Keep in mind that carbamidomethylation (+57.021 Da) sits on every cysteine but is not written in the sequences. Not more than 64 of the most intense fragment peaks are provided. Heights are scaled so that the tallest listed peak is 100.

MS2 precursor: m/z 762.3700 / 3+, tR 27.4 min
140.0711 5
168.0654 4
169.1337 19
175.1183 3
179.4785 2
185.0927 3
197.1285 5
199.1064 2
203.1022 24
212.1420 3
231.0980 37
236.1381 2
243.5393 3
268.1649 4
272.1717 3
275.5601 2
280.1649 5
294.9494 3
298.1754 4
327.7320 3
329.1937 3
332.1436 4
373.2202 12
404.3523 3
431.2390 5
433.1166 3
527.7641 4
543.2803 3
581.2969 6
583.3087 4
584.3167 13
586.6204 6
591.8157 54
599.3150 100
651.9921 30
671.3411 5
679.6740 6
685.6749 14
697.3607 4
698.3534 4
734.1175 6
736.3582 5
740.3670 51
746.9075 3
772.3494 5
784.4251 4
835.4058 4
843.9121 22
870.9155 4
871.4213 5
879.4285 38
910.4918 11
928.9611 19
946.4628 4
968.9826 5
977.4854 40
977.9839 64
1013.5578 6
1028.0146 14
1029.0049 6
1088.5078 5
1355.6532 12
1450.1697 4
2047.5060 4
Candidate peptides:
* TETPVASQSSDKPSRDPETPR | high
Modified residues: none
Mass error: -2.2 ppm
Protein: Cell division cycle-associated protein 3 (CDCA3, Q99618)
Residues: 159-179
Species: Homo sapiens
Labelled peaks: {"175.1183": "y1", "272.1717": "y2", "373.2202": "y3", "527.7641": "y9 2+", "591.8157": "y10 2+", "736.3582": "y13 2+", "879.4285": "y16 2+", "928.9611": "y17 2+", "977.4854": "y18 2+", "651.9921": "y18 3+", "1028.0146": "y19 2+", "685.6749": "y19 3+", "231.0980": "b2", "332.1436": "b3", "599.3150": "b6", "843.9121": "b16 2+", "583.3087": "y10-NH3 2+", "835.4058": "y15-NH3 2+", "870.9155": "y16-NH3 2+", "968.9826": "y18-NH3 2+", "581.2969": "b6-H2O", "203.1022": "a2", "169.1337": "PV-CO internal", "185.0927": "PS internal", "197.1285": "PV internal", "199.1064": "TP internal", "268.1649": "PVA internal", "280.1649": "TPV-H2O internal", "298.1754": "TPV internal", "871.4213": "y16-NH3 2+ isotope", "977.9839": "y18 2+ isotope"}

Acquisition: Source organism: Homo sapiens. Fragmentation was done with HCD.